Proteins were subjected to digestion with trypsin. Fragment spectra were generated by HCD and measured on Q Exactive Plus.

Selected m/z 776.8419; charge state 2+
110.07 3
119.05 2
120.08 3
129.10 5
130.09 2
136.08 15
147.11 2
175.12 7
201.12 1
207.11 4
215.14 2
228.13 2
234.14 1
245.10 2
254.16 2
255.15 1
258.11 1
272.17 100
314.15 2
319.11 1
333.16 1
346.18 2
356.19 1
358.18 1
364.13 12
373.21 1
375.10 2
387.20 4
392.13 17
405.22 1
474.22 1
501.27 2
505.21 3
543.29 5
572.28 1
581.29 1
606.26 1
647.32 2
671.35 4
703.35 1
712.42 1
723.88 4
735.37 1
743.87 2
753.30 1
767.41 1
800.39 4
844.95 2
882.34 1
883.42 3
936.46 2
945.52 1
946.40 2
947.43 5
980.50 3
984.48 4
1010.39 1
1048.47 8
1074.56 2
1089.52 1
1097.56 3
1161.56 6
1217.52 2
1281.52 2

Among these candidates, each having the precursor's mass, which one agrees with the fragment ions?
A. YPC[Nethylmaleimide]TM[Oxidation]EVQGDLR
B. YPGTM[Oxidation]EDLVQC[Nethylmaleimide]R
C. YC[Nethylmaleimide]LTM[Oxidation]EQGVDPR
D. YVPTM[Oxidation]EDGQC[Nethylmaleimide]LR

Option C. A count of matched b and y ions gives 1 for A, 1 for B, 18 for C and 1 for D.

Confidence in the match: very high
Annotation: imm. Y at 136.08, y1+ at 175.12, internal-LT at 215.14, y2-H2O+ at 254.16, y2-NH3+ at 255.15, internal-EQ at 258.11, y2+ at 272.17, a2+ at 364.13, y3+ at 387.20, b2+ at 392.13, y8++ at 474.22, b3+ at 505.21, y5+ at 543.29, y10-H2O++ at 572.28, y10++ at 581.29, b4+ at 606.26, y6+ at 671.35, b5+ at 753.30, y7+ at 800.39, b6+ at 882.34, y8-CH4SO+ at 883.42, b7-CH4SO+ at 946.40, y8+ at 947.43, y9-CH4SO+ at 984.48, b7+ at 1010.39, y9+ at 1048.47, y10-CH4SO+ at 1097.56, y10+ at 1161.56, b10-CH4SO+ at 1217.52, b10+ at 1281.52